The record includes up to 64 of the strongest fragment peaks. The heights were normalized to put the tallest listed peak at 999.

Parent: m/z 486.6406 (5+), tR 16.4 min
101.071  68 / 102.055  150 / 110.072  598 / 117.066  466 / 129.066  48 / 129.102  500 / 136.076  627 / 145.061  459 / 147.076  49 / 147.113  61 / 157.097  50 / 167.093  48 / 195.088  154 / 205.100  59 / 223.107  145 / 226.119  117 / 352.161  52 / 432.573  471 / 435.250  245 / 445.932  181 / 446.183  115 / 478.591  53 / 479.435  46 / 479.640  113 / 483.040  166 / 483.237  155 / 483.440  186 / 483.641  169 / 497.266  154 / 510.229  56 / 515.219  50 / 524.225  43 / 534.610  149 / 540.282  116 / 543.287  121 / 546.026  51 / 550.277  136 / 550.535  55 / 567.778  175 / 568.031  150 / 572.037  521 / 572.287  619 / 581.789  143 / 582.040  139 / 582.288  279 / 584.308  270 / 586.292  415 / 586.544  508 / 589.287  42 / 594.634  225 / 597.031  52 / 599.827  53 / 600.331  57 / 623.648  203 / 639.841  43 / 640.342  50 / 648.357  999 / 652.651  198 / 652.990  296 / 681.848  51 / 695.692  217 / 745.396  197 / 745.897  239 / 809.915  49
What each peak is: 147.113 = y1 +K, 435.250 = y7++, 543.287 = y9++ +SE, 599.827 = y10++ +L, 648.357 = y11++ +P, 432.573 = y11+++, 745.396 = y13++ +GH, 497.266 = y13+++, 809.915 = y14++ +E, 540.282 = y14+++, 594.634 = y15+++ +Y, 623.648 = y16+++ +S, 652.651 = y17+++ +S, 145.061 = b2 +SG, 129.102 = y1-H2O, 157.097 = y3-H2O++, 639.841 = y11-NH3++, 117.066 = a2, 483.040 = parent-H2O^5, 483.237 = parent-NH3^5, 167.093 = internal GH-CO, 195.088 = internal GH, 102.055 = immonium E, 110.072 = immonium H, 136.076 = immonium Y, 483.440 = parent-NH3^5 isotope, 483.641 = parent-NH3^5 2nd isotope, 600.331 = y10++ isotope, 640.342 = y11-NH3++ isotope, 652.990 = y17+++ isotope, 745.897 = y13++ isotope
Best match: SGSNKSSYEGHPLSEERRPSPK [confident, 99%]
Modifications: none; Calculated mass: 2428.1731 Da; Intensity explained: 59%; Bonds covered: 11 of 21; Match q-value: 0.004; Protein: Secretogranin-1 (Chgb, P16014); Protein positions: 295-316; Taxon: Mus musculus

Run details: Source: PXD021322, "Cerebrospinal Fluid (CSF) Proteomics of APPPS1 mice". The sample was taken from Mus musculus. The study explores proteome changes in the cerebrospinal fluid of APPPS1 transgenic mice, a model of β-amyloidosis, across age and disease. The aim is to relate cerebrospinal fluid protein changes to disease-state microglia signatures. Conditions of this sample: material: cerebrospinal fluid; time: adult. Digest: trypsin. Acquisition: HCD on Q Exactive.